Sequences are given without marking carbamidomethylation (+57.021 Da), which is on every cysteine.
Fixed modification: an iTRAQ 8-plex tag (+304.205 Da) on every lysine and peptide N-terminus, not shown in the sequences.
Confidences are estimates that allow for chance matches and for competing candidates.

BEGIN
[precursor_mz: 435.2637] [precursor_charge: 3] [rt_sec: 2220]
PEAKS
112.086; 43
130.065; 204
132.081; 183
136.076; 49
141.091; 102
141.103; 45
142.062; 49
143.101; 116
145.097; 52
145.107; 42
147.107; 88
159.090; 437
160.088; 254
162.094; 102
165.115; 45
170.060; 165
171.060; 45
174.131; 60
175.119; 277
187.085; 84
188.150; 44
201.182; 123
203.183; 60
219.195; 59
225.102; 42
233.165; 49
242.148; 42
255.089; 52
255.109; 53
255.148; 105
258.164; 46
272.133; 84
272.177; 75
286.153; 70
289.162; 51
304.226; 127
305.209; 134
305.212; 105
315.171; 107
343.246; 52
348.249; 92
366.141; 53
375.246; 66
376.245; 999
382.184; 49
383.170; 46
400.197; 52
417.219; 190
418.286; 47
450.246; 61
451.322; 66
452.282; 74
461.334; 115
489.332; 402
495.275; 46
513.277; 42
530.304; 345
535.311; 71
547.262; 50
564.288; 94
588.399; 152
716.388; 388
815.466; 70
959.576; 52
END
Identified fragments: 376.245 b1; 159.090 immonium W; 489.332 b2; 716.388 y5; 530.304 y4; 175.119 y1; 417.219 y3; 588.399 b3; 461.334 a2; 305.212 tag ion; 348.249 a1; 272.133 y2-17; 286.153 int(VW); 815.466 y6; 400.197 y3-17; 289.162 y2; 112.086 immonium R-17; 242.148 int(LQ); 513.277 y4-17
Possible identities:
1. AIVWLQNR (confidence 99%)
Modified residues: only the fixed ones | Molecular formula: C53[13C]7H98N17[15N]O14 | Intensity explained: 52% | Protein match: E3 ubiquitin-protein ligase HECTD1 (Hectd1, Q69ZR2) | Organism: Mus musculus | Order not shown by the fragments: none

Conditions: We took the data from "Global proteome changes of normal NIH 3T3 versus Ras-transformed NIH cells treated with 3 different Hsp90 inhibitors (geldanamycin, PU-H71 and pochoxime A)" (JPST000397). Species of origin: Mus musculus. Sample conditions: material: cultured fibroblast cells; time: 24 h treatment; medium: DMEM with 10% fetal bovine serum; mixed in run: normal NIH-3T3 and Ras-transformed NIH-3T3 cells treated with vehicle (DMSO), geldanamycin, PU-H71 or pochoxime A. Cleaved with trypsin. MS instrument: TripleTOF 5600.